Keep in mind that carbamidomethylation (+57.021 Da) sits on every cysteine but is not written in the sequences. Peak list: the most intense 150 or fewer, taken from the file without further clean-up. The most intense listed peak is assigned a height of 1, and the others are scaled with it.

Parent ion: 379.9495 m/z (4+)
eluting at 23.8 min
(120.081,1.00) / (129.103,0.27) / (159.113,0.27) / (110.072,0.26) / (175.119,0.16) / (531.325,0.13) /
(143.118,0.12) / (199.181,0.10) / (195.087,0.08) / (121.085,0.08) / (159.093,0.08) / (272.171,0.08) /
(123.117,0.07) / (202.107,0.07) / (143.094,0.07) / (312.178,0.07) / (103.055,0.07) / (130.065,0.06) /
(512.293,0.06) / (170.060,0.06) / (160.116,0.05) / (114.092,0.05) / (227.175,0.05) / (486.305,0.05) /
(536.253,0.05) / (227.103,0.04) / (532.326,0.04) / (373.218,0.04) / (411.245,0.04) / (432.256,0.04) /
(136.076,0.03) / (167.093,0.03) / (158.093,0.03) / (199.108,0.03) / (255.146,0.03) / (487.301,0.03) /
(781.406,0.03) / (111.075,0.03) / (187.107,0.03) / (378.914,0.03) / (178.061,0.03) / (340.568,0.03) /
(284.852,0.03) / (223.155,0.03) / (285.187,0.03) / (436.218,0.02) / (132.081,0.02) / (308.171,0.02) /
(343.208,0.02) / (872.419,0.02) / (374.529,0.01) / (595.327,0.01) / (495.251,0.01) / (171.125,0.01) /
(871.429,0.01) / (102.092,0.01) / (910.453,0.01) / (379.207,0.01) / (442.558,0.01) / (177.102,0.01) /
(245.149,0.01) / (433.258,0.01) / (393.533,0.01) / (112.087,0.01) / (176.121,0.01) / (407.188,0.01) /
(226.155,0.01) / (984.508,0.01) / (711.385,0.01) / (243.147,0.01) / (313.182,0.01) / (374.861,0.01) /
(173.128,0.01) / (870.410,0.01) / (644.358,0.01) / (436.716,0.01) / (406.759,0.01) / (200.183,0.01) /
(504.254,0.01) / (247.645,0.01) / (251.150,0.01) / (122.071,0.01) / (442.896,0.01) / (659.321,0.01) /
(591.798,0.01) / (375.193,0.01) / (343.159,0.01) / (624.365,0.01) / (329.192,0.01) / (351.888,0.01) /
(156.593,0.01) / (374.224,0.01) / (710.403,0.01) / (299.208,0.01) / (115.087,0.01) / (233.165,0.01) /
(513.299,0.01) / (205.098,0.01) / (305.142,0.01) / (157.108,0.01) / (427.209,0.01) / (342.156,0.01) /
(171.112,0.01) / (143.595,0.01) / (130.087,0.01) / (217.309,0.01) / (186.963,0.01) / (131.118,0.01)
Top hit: FGIKPEWM[Oxidation]TVHR (0.99)
Modifications: oxidation on M8; Molecular formula: C70H105N19O17S; Theoretical neutral mass: 1515.7657 Da; Mass error: +2.1 ppm; Explained intensity: 49%; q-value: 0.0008; Source protein: Chromodomain-helicase-DNA-binding protein 3 (CHD3, Q12873); Residues: 624-635; Species: Homo sapiens; Neutral mass: 1515.769 Da
Peak annotations: 175.119 -> y1; 312.178 -> y2; 156.593 -> y2²⁺; 411.245 -> y3; 512.293 -> y4; 659.321 -> y5; 536.253 -> y8²⁺; 205.098 -> b2; 272.171 -> b5²⁺; 157.108 -> y1-H2O; 158.093 -> y1-NH3; 247.645 -> y4-H2O²⁺; 595.327 -> y5-CH4SO; 781.406 -> y6-CH4SO; 910.453 -> y7-CH4SO; 504.254 -> y8-CH4SO²⁺; 591.798 -> y9-NH3²⁺; 177.102 -> a2; 143.118 -> GI-CO internal; 171.112 -> GI internal; 199.108 -> PE-CO internal; 226.155 -> KP internal; 227.103 -> PE internal; 299.208 -> GIK internal; 110.072 -> H immonium; 112.087 -> R-NH3 immonium; 120.081 -> F immonium; 159.093 -> W immonium; 111.075 -> H immonium 13C; 121.085 -> F immonium 13C; 176.121 -> y1 13C; 313.182 -> y2 13C; 513.299 -> y4 13C

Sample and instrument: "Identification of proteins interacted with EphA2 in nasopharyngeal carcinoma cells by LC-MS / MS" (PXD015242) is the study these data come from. The analysed material came from Homo sapiens. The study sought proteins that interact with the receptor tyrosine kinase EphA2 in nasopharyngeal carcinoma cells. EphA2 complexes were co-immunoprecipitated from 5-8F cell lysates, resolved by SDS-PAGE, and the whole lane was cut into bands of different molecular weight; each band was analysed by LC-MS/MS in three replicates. NP-40 lysates of 5-8F cells; anti-EphA2 co-immunoprecipitation with Protein G-Sepharose; SDS-PAGE with Coomassie staining; gel bands excised and in-gel trypsin digested; nanoLC-MS/MS on Q Exactive; Mascot search against Swiss-Prot human. Conditions of this sample: strain: 5-8F nasopharyngeal carcinoma cell line; material: cell lysate; health: nasopharyngeal carcinoma; extract: anti-EphA2 co-immunoprecipitate, SDS-PAGE in-gel tryptic digest. The digestion used trypsin. Instrument: Q Exactive; fragmentation: HCD.